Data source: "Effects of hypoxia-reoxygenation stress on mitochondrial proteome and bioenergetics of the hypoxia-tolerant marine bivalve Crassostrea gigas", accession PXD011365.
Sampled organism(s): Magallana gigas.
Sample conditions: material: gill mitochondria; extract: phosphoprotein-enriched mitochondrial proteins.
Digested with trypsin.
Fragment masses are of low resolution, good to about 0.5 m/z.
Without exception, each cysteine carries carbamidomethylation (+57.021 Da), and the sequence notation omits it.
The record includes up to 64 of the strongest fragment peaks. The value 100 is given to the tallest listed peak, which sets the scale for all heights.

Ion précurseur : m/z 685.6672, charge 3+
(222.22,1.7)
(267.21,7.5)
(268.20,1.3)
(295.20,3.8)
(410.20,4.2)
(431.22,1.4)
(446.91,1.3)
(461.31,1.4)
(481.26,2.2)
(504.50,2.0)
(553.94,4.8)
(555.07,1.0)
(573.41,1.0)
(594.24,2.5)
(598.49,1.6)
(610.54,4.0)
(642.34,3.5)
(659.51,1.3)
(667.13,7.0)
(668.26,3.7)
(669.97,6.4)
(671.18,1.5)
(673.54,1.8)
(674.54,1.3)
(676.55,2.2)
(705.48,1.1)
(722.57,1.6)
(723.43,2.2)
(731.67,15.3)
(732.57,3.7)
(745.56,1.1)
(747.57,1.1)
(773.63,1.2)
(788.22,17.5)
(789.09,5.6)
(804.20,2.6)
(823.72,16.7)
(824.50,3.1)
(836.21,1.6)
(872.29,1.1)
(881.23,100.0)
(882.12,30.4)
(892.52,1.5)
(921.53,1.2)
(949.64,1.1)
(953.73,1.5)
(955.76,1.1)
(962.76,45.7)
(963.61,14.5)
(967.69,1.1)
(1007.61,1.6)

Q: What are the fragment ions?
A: 504.50: y8 2+, 553.94: y9 2+ +V, 610.54: y10 2+ +L, 667.13: y11 2+ +L, 731.67: y12 2+ +E, 788.22: y13 2+ +L, 823.72: y14 2+ +A, 881.23: y15 2+ +D, 962.76: y16 2+ +Y, 295.20: b2 +MY, 410.20: b3 +D, 481.26: b4 +A, 594.24: b5 +L, 723.43: b6 +E, 267.21: a2

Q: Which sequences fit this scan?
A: MYDALELLVDFFHANEK - very strong, 99%

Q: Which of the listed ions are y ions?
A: y8, y9, y10, y11, y12, y13, y14, y15 and y16.

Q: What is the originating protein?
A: BAI1-associated protein 3 (CGI_10020917, K1PNI3), residues 915 to 931; the same sequence is also encoded elsewhere (other genes: 1).